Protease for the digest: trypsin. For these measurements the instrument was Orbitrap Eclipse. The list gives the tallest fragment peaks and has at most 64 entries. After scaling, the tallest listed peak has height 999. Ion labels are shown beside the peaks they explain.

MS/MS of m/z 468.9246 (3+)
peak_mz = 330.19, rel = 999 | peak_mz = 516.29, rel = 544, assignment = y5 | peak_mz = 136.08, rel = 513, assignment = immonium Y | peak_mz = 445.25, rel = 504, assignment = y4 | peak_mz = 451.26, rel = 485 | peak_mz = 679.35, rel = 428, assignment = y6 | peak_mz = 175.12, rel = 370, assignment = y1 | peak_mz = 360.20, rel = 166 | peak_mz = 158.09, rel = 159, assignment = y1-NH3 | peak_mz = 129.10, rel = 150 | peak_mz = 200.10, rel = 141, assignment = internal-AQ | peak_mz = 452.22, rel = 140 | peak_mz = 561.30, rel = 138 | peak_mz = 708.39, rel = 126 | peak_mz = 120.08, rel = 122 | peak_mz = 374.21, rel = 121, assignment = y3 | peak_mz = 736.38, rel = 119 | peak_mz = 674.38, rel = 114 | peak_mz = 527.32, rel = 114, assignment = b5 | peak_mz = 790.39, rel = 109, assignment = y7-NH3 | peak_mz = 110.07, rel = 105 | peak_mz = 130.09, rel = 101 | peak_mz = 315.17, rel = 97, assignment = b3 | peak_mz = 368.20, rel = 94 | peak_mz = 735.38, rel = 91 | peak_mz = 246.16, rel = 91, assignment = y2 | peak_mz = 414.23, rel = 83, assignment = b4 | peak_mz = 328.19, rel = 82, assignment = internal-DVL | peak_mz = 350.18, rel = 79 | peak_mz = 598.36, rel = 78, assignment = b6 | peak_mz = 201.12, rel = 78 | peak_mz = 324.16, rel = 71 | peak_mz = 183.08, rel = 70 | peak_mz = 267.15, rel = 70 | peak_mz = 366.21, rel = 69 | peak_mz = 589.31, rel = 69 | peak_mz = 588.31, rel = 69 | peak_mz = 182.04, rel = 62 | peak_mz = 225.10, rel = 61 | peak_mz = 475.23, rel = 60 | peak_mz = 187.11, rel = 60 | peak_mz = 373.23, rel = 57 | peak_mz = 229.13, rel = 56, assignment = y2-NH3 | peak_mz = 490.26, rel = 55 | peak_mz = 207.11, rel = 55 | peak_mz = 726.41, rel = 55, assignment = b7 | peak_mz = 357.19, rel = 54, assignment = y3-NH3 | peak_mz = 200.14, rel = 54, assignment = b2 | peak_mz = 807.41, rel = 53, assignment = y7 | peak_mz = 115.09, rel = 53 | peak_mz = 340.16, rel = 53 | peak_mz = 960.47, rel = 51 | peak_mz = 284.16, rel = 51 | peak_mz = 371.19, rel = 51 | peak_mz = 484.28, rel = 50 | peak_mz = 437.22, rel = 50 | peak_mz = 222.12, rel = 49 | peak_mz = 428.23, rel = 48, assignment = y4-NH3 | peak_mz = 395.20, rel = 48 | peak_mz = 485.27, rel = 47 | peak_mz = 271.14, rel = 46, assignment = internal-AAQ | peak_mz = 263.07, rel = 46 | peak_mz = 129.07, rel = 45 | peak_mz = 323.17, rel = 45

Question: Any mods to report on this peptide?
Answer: The answer is no.

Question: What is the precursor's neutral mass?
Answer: 1403.752 Da, from (m/z − 1.00728) × 3.

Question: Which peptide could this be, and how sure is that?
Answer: AKDVLAQYAAQAR
Confidence: high
Not ruled out: nothing close
Another precursor seems to contribute: TTQISHFIDGQR (3+, m/z 468.24): 360.20 -> y3 | 475.23 -> y4 | 588.31 -> y5 | 735.38 -> y6